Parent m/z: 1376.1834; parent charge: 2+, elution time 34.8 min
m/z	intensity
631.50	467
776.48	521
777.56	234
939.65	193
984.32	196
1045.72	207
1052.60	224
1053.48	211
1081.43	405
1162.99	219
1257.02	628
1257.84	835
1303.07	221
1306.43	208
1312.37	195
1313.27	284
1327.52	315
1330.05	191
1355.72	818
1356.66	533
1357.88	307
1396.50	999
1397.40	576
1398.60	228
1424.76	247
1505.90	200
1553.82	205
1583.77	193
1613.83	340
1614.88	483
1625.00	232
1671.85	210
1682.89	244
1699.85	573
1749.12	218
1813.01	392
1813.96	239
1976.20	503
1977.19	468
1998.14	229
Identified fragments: 776.48 (y8) | 939.65 (y9) | 1424.76 (y13) | 1553.82 (y14) | 1682.89 (y15) | 1162.99 (y22(2+)) | 1699.85 (b16) | 1813.01 (b17) | 1671.85 (a16) | 1052.60 (y10 or b11-17) | 1813.96 (b17 iso1)
Top candidate: SNLLNAAAGEKEEWADLYPAFAATAK (confidence 90%)
Chemical formula: C124H187N31O40 | Monoisotopic mass: 2750.3552 Da | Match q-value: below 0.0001 | Species: Eubacterium limosum | Neutral mass: 2750.352 Da | Order taken from the database: S1-L4, N5-K11, W14-D16, P19-K26

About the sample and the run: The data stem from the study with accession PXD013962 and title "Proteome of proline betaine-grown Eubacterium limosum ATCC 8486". Species: Eubacterium limosum. Digest: trypsin. Instrument of acquisition: Orbitrap Fusion. Expect fragment mass errors of up to 0.5 m/z.